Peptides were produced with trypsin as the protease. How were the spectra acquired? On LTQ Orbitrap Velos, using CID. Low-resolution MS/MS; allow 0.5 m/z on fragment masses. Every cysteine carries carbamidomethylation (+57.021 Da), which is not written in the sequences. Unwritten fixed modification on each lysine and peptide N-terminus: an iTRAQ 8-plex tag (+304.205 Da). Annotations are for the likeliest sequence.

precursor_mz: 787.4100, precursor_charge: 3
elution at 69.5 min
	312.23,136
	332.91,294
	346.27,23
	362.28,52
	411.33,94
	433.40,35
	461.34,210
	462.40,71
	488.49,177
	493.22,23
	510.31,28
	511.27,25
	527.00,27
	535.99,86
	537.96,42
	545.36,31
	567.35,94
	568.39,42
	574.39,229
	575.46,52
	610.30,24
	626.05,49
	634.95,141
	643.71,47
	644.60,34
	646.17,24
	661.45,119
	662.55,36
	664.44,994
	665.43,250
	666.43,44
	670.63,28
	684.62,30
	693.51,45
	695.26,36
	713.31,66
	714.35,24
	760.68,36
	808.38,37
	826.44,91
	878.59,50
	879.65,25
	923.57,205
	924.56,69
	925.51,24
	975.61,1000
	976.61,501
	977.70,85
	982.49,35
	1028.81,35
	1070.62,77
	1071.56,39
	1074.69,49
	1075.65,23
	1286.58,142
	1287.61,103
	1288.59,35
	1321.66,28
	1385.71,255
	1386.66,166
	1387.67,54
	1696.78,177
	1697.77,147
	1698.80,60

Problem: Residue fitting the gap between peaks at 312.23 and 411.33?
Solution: A gap of 99.10 fits valine (V), residue mass 99.07.

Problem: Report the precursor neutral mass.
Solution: From (m/z − 1.00728) × 3 we get 2359.208 Da.

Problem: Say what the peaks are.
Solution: [(312.23, "y2 +HR"), (411.33, "y3 +V"), (510.31, "y4 +V"), (567.35, "y5 +G"), (664.44, "y6 +P"), (332.91, "y6 2+"), (878.59, "y8 +VD"), (488.49, "y9 2+ +P"), (1074.69, "y10 +V"), (537.96, "y10 2+"), (646.17, "y12 2+ +TD"), (362.28, "b1 +G"), (461.34, "b2 +V"), (574.39, "b3 +L"), (661.45, "b4 +S"), (923.57, "b6 +DF"), (1070.62, "b7 +M[Oxidation]"), (535.99, "b7 2+"), (1286.58, "b9 +TD"), (1385.71, "b10 +V"), (693.51, "b10 2+"), (1696.78, "b13 +PVD"), (493.22, "y4-NH3"), (634.95, "b9-H2O 2+"), (433.40, "a2"), (975.61, "y9 or b16 2+"), (462.40, "b2 isotope"), (568.39, "y5 isotope"), (575.46, "b3 isotope"), (662.55, "b4 isotope"), (665.43, "y6 isotope"), (879.65, "y8 isotope"), (924.56, "b6 isotope"), (1071.56, "b7 isotope"), (1075.65, "y10 isotope"), (1287.61, "b9 isotope"), (1386.66, "b10 isotope"), (1697.77, "b13 isotope")]

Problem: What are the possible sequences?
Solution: GVLSDFM[Oxidation]TDVPVDPGVVHR (very high, 99%)

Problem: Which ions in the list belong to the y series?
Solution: y2, y3, y4, y5, y6, y8, y9, y10 and y12.

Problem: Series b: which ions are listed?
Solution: b1, b2, b3, b4, b6, b7, b9, b10 and b13.

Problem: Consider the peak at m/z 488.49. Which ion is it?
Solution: m/z 488.49 represents y9 2+, namely the last 9 residues (PVDPGVVHR), charge 2+.

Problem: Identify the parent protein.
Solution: Tumor protein D54 (Tpd52l2, Q6PCT3, Rattus norvegicus), residues 16 to 34.